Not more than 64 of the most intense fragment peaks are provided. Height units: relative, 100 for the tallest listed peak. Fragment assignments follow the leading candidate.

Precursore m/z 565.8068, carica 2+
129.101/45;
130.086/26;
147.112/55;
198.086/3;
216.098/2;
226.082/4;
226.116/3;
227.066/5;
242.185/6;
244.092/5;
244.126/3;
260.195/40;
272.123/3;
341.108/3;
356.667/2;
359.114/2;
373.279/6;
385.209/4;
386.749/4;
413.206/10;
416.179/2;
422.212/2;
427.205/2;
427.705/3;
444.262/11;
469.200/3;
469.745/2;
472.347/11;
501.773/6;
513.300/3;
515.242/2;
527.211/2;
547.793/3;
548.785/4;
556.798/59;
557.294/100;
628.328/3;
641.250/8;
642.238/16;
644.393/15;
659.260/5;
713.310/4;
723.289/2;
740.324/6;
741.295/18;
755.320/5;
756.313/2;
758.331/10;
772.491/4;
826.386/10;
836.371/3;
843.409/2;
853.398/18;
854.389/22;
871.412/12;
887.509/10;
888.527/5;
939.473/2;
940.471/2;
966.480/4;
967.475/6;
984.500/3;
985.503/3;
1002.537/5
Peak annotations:
147.112 → y1 +K
260.195 → y2 +L
373.279 → y3 +I
472.347 → y4 +V
644.393 → y6 +GD
772.491 → y7 +K
386.749 → y7^2
887.509 → y8 +D
444.262 → y8^2
1002.537 → y9 +D
501.773 → y9^2
244.092 → b2 +QD
359.114 → b3 +D
659.260 → b6 +KGD
758.331 → b7 +V
871.412 → b8 +I
984.500 → b9 +L
129.101 → y1-H2O
130.086 → y1-NH3
242.185 → y2-H2O
985.503 → y9-NH3
226.082 → b2-H2O
227.066 → b2-NH3
341.108 → b3-H2O
469.200 → b4-H2O
527.211 → b5-NH3
641.250 → b6-H2O
642.238 → b6-NH3
740.324 → b7-H2O
741.295 → b7-NH3
853.398 → b8-H2O
854.389 → b8-NH3
427.205 → b8-H2O^2
966.480 → b9-H2O
967.475 → b9-NH3
216.098 → a2
556.798 → precursor-H2O^2
557.294 → precursor-NH3^2
244.126 → int. DK
272.123 → int. GDV
385.209 → int. GDVI
416.179 → int. DDKG
427.705 → b8-H2O^2+i
Proposed peptide: QDDKGDVILK
Estimated confidence: 0.99
Formula: C48H83N13O18
Intensity explained: 89%
Neutral mass: 1129.599 Da
Termini: one end was not made by the enzyme
Stretches of unproven order: G5-D6

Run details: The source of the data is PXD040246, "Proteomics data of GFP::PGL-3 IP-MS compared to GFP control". In terms of species, the sample is from Caenorhabditis elegans. Recorded for this sample: material: embryos; treatment: heat stress (26 °C); extract: GFP-Trap immunoprecipitation. The digesting enzyme was trypsin. For these measurements the instrument was Orbitrap Exploris 480 and fragmentation was done by HCD.